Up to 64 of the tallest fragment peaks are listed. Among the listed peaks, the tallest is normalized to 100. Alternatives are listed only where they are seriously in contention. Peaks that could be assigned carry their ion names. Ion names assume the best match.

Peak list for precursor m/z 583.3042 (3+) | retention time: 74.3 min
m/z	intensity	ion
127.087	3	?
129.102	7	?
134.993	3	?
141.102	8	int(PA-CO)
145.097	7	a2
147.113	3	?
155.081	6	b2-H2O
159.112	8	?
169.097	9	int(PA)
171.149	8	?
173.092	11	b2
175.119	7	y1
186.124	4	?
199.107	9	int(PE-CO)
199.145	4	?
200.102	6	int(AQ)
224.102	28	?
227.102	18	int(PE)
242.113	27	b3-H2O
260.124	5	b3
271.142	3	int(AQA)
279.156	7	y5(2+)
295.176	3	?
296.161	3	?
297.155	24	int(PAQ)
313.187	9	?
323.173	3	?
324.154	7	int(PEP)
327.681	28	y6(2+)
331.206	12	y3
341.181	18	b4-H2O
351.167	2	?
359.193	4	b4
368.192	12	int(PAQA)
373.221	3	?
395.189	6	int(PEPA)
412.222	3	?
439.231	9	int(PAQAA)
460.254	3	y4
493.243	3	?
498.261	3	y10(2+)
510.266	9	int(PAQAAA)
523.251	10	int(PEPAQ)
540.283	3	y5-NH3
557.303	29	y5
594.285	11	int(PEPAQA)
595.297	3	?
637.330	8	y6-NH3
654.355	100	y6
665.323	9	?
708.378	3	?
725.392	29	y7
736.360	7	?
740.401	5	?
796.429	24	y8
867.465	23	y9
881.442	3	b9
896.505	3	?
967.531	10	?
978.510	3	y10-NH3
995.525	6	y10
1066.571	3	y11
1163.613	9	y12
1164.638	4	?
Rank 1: ATSVPEPAQAAAPPEVGR
ID confidence: 99%
Mods: none | Calculated monoisotopic mass: 1746.8901 Da | Precursor mass error: +0.4 ppm | Observed mass: 1746.891 Da | Order taken from the database: A1-T2, P5-E6, V16-G17

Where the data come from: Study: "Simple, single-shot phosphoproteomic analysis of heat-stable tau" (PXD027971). Species listed for the study: Macaca mulatta and Rattus norvegicus. Sample details: material: dorsolateral prefrontal cortex; time: 19.5 years of age; age group: aged, low tau phosphorylation; extract: heat-stable fraction, total lysate (unenriched). The digesting enzyme was trypsin. Spectra were acquired on Q Exactive.